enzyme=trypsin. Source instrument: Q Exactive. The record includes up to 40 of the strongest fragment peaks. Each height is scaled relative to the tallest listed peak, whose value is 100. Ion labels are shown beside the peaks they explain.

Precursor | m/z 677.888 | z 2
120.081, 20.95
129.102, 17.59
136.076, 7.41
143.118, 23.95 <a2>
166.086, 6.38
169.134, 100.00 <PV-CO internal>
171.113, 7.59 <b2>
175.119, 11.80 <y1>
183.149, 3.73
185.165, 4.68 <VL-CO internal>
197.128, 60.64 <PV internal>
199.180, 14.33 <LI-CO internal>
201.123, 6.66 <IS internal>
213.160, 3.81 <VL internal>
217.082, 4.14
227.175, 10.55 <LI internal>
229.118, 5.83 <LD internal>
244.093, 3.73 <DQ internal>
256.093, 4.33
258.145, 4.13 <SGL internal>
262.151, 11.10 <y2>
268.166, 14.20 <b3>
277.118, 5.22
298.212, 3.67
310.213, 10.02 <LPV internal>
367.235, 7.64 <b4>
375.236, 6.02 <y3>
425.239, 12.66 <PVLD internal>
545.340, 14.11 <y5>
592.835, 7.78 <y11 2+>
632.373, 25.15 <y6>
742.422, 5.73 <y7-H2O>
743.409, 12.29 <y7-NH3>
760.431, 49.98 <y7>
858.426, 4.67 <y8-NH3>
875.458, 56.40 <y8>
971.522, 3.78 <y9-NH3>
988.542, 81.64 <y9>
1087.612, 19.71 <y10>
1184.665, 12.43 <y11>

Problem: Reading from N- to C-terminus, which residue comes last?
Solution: Arginine (R).

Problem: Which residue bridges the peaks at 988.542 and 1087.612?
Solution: The spacing comes out at 99.070. That corresponds to valine (V), residue mass 99.068.

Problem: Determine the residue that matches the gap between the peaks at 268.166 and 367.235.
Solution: The match is valine (V): gap 99.069, residue mass 99.068.

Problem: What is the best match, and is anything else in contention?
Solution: GLPVLDQSGLISR [99%]

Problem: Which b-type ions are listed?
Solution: b2, b3 and b4.

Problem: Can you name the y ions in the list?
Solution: y1, y2, y3, y5, y6, y7, y8, y9, y10 and y11.

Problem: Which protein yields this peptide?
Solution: Translation initiation factor 5A-like N-terminal domain-containing protein (AA0117_g4988, A0A4Q4NIL3, Alternaria alternata), residues 613 to 625; the same sequence is also encoded elsewhere (other genes: 1).